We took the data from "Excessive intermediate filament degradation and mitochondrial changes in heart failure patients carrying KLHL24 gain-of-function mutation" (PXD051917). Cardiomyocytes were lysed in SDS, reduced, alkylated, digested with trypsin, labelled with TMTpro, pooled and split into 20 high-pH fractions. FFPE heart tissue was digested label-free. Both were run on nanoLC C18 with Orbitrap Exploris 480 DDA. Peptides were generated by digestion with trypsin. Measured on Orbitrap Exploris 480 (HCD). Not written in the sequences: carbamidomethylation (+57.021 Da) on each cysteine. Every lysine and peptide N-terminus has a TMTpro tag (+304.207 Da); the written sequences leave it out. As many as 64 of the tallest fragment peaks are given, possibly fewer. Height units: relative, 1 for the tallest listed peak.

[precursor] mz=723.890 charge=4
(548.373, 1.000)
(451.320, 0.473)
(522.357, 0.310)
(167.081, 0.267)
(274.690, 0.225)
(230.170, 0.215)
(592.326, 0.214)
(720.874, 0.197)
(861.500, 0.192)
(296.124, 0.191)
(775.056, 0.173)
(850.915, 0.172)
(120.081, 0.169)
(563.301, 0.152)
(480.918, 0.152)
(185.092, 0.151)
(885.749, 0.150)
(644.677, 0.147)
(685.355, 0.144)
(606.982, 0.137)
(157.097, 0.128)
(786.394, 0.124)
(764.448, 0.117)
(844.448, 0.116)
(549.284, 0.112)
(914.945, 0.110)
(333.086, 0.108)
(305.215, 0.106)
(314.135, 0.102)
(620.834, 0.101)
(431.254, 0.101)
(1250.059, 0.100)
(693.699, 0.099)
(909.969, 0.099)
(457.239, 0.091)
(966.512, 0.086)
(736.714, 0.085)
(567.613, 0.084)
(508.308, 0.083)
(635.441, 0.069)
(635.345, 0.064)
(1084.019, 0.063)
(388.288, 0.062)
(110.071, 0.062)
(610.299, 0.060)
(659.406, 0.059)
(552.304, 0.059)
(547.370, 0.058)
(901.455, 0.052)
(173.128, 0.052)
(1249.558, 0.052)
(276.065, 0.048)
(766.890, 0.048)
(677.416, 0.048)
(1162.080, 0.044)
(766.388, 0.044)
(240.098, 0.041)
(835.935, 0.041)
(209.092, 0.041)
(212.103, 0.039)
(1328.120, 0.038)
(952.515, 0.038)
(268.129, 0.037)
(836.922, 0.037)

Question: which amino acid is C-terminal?
Lysine, written K.

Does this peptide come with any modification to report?
No modifications to list.

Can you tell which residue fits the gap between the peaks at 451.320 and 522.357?
The two peaks differ by 71.037; this matches alanine (A), residue mass 71.037.

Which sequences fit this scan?
1. EDDRVAIHEAMEQQTISIAK | very high, 99%

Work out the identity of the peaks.
451.320,y1
522.357,y2
635.441,y3
549.284,b2
552.304,b7++
620.834,b8++
685.355,b9++
457.239,b9+++
720.874,b10++
480.918,b10+++
786.394,b11++
850.915,b12++
567.613,b12+++
914.945,b13++
610.299,b13+++
110.071,imm. H
305.215,whole tag

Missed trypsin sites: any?
1, located after R4.

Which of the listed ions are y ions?
y1, y2 and y3.

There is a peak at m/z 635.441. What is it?
The signal at m/z 635.441 corresponds to y3, namely the last 3 residues (IAK), charge 1+.

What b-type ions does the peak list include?
b2, b7, b8, b9, b10, b11, b12 and b13.